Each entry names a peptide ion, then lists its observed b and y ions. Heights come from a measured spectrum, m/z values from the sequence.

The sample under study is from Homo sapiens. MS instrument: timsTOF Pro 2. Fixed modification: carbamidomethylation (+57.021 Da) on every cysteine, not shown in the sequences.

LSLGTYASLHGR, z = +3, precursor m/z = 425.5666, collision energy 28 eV
> 369.199: 58.1 (y3)
> 402.212: 26.3 (y7^2)
> 452.735: 35.2 (y8^2)
> 481.246: 28.4 (y9^2)
> 482.283: 24.5 (y4)
> 537.788: 28.4 (y10^2)
> 569.315: 100.0 (y5)
> 581.304: 10.2 (y11^2)
> 640.353: 93.0 (y6)
> 706.377: 12.5 (b7)
> 803.416: 11.5 (y7)
> 904.464: 27.6 (y8)
> 961.485: 34.6 (y9)

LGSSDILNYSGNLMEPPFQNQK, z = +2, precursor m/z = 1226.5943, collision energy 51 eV
> 517.273: 64.2 (y4)
> 573.288: 100.0 (b6)
> 761.394: 58.7 (y6)
> 858.447: 49.5 (y7)
> 963.478: 54.2 (b9)
> 987.489: 38.5 (y8)

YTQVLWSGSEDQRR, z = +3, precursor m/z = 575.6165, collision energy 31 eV
> 459.279: 38.1 (y3)
> 467.720: 79.6 (y8^2)
> 560.760: 100.0 (y9^2)
> 617.302: 72.1 (y10^2)
> 666.836: 93.2 (y11^2)
> 730.866: 67.3 (y12^2)
> 781.390: 57.8 (y13^2)
> 934.434: 36.1 (y8)

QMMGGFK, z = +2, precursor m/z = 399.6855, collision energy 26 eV
> 260.106: 28.4 (b2)
> 294.181: 19.5 (y2)
> 351.203: 27.1 (y3)
> 408.224: 28.1 (y4)
> 505.190: 3.8 (b5)
> 539.265: 100.0 (y5)
> 652.258: 29.8 (b6)
> 670.305: 38.0 (y6)

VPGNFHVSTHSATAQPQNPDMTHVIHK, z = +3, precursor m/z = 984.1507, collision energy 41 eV
> 496.324: 73.2 (y4)
> 515.261: 8.0 (b5)
> 582.283: 82.1 (b11^2)
> 703.844: 86.6 (b14^2)
> 708.856: 81.2 (y12^2)
> 751.389: 42.8 (b7)
> 767.873: 52.7 (b15^2)
> 880.429: 100.0 (b17^2)
> 894.447: 8.9 (y16^2)
> 937.451: 49.1 (b18^2)
> 937.963: 52.7 (y17^2)
> 939.468: 47.3 (b9)
> 1077.551: 44.7 (y9)
> 1100.532: 85.7 (y20^2)
> 1109.011: 97.3 (b21^2)
> 1416.705: 25.0 (y12)